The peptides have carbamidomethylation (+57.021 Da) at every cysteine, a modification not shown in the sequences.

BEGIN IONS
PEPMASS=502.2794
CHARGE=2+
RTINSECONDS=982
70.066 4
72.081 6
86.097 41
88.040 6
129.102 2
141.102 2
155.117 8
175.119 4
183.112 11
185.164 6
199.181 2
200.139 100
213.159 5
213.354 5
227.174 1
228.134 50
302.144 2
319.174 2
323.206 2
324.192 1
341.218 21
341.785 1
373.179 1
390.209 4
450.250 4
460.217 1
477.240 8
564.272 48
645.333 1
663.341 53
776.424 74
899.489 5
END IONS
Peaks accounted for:
y(1) +R: 175.119
y(3) +GS: 319.174
y(4) +A: 390.209
y(5) +S: 477.240
y(6) +S: 564.272
y(7) +V: 663.341
y(8) +L: 776.424
b(2) +NI: 228.134
b(3) +L: 341.218
y(3)-NH3: 302.144
y(4)-NH3: 373.179
y(5)-NH3: 460.217
y(7)-H2O: 645.333
b(3)-H2O: 323.206
b(3)-NH3: 324.192
a(2): 200.139
int(LV-CO): 185.164
int(IL-CO): 199.181
int(LV): 213.159
int(IL): 227.174
imm(V): 72.081
imm(L/I): 86.097
Interpretation: NILVSSAGSR, probability 99%
Mods: none
Elemental formula: C41H74N14O15
Matched intensity: 90%
Backbone bonds with an ion: 7 of 9
Source protein: Collagen alpha-3(VI) chain (COL6A3, P12111)
Species: Homo sapiens
Residues the ladder does not order: N1-I2, G8-S9

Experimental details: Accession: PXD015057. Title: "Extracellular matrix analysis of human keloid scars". Taxon: Homo sapiens. Sample details: material: dermis (de-epithelialized skin); extract: 0.5 M sodium chloride (loosely bound ECM fraction). Protease for the digest: trypsin. The mass spectrometer was Q Exactive.